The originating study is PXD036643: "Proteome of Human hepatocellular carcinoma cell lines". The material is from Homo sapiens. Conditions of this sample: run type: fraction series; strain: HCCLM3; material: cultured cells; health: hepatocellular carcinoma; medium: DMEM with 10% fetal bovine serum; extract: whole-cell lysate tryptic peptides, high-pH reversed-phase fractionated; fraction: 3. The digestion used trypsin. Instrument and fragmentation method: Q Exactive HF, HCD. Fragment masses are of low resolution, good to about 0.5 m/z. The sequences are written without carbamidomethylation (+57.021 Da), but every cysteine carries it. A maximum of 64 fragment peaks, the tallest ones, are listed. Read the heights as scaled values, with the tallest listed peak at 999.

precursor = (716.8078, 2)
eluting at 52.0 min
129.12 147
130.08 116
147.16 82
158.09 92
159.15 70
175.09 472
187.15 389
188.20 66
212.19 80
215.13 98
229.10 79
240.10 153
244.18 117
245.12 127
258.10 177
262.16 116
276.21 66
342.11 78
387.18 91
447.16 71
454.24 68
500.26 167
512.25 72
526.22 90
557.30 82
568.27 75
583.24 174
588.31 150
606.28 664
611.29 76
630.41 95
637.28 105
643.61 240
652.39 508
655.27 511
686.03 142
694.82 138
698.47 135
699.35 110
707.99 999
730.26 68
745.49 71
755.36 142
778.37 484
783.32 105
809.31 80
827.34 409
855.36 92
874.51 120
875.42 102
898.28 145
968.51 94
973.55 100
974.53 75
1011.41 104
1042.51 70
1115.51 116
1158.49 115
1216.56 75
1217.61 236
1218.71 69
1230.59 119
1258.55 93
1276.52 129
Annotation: none
Proposed peptide: unknown